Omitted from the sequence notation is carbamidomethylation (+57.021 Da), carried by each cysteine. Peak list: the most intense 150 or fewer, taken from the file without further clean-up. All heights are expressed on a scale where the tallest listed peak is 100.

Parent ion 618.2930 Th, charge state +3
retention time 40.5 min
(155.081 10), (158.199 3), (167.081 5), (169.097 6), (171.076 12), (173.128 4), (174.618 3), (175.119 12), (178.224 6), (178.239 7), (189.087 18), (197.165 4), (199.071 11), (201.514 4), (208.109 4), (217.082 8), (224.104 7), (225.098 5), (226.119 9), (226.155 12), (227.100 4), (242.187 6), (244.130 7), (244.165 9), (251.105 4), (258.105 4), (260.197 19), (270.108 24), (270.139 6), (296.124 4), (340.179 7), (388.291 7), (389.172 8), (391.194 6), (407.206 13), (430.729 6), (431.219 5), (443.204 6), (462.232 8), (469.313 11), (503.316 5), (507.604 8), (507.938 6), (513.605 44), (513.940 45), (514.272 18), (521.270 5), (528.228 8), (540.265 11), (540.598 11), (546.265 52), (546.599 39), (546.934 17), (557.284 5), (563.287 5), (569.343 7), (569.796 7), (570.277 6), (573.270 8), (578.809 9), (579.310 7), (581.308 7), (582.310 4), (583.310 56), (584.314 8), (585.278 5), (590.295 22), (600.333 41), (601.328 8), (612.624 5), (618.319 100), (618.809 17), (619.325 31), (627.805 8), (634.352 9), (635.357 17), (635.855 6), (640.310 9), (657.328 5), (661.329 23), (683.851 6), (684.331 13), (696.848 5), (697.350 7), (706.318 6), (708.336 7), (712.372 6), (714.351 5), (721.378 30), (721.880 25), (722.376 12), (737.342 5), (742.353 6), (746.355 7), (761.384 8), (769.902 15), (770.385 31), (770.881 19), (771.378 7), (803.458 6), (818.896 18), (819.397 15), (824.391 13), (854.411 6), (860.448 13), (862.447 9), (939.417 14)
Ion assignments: 260.20 = y2 +LK; 388.29 = y3 +K; 503.32 = y4 +D; 634.35 = y5 +M; 860.45 = y7 +PE; 430.73 = y7^2; 627.81 = y10^2 +ARS(+79.97); 684.33 = y11^2 +L; 818.90 = y14^2 +PGD; 546.27 = y14^3; 217.08 = b2 +ES; 242.19 = y2-H2O; 578.81 = y10-H3PO4^2; 635.36 = y11-H3PO4^2; 721.38 = y13-H3PO4^2; 769.90 = y14-H3PO4^2; 199.07 = b2-H2O; 296.12 = b3-H2O; 189.09 = a2; 612.62 = prec-NH3^3; 270.11 = internal PGD; 714.35 = internal PEMDKL; 546.60 = y14^3+i; 546.93 = y14^3+2i; 579.31 = y10-H3PO4^2+i; 635.86 = y11-H3PO4^2+i; 721.88 = y13-H3PO4^2+i; 722.38 = y13-H3PO4^2+2i; 819.40 = y14^2+i
Possible identities: {"ESPGDLARS(+79.97)PEMDKLK": "firm"}
Molecular formula: C74H126N21O30PS
Theoretical neutral mass: 1851.8438 Da
Precursor mass error: +7.2 ppm
Cleavages seen: 8 of 15
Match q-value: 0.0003
Source protein: Zinc finger ZZ-type and EF-hand domain-containing protein 1 (Zzef1, Q5SSH7)
Organism: Mus musculus

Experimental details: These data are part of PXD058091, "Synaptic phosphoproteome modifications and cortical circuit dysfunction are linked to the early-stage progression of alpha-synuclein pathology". Organism: Mus musculus. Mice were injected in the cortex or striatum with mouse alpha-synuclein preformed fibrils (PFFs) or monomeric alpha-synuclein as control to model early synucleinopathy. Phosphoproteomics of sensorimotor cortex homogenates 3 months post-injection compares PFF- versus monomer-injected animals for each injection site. Recorded for this sample: strain: C57; material: sensorimotor cortex homogenate; treatment: monomeric alpha-synuclein (control); time: 3 months post-injection; extract: phosphopeptide enrichment (PolyMAC). Proteins were proteolysed with trypsin. Mass spectrometer: Orbitrap Fusion Lumos. Fragmentation method: HCD.